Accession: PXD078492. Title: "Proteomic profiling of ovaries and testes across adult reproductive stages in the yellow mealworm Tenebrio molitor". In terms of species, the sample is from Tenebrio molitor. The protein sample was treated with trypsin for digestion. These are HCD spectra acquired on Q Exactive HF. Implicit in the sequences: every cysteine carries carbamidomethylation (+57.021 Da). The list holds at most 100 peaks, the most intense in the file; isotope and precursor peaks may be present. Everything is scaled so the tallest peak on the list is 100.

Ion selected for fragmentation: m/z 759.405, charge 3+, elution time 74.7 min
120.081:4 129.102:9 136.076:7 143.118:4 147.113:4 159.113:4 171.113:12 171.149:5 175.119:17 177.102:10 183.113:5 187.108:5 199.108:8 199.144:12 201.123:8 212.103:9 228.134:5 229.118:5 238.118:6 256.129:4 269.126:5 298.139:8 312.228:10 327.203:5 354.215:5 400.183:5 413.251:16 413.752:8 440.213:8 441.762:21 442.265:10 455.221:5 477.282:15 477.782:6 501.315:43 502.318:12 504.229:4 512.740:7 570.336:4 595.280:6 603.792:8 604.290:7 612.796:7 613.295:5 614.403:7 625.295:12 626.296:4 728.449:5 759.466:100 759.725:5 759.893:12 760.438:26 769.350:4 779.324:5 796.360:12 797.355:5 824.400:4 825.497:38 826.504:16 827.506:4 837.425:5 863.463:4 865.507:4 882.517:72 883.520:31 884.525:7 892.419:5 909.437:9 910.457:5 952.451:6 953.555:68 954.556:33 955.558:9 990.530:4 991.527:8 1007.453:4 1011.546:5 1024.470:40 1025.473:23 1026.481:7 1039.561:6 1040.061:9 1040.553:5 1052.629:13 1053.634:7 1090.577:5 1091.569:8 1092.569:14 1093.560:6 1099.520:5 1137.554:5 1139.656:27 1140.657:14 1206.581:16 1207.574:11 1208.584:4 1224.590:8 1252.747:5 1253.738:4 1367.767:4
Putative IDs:
1) PTGPSGQGNLDISVAGPNIPTKR | 99%
Calculated monoisotopic mass: 2275.1921 Da; Cleavages seen: 16 of 22; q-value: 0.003; Residues the ladder does not order: P1-T2, P4-S5, G6-Q7, G8-N9, P20-K22
Ion assignments: 882.52 [y8], 953.56 [y9], 501.32 [y4], 1024.47 [b11], 825.50 [y7], 954.56 [y9 M+1], 883.52 [y8 M+1], 1139.66 [y11], 1025.47 [b11 M+1], 441.76 [y8++], 175.12 [y1], 826.50 [y7 M+1], 1206.58 [b13-H2O], 413.25 [y7++], 477.28 [y9++], 1140.66 [y11 M+1], 1052.63 [y10], 502.32 [y4 M+1], 625.30 [b7], 796.36 [b9], 171.11 [a2], 1207.57 [b13-H2O M+1], 442.27 [y8++ M+1], 955.56 [y9 M+2], 909.44 [b10], 212.10 [int. PN], 1040.06 [y21++ M+1], 199.11 [b2], 413.75 [y7++ M+1], 440.21 [b5], 201.12 [int. IS], 1224.59 [b13], 614.40 [y5], 1026.48 [b11 M+2], 884.53 [y8 M+2], 1053.63 [y10 M+1], 1039.56 [y21++], 477.78 [y9++ M+1], 238.12 [b3-H2O], 1137.55 [b12], 1252.75 [y12], 229.12 [int. LD], 892.42 [b10-NH3], 187.11 [int. SV], 400.18 [int. GNLD], 327.20 [int. PTK], 779.32 [b9-NH3], 269.13 [int. GPN], 183.11 [int. IS-H2O], 228.13 [a3], 728.45 [y6], 626.30 [b7 M+1], 159.11 [int. SV-CO], 1367.77 [y13], 570.34 [y11++], 1208.58 [b13-H2O M+2], 1007.45 [b11-NH3], 256.13 [b3], 827.51 [y7 M+2]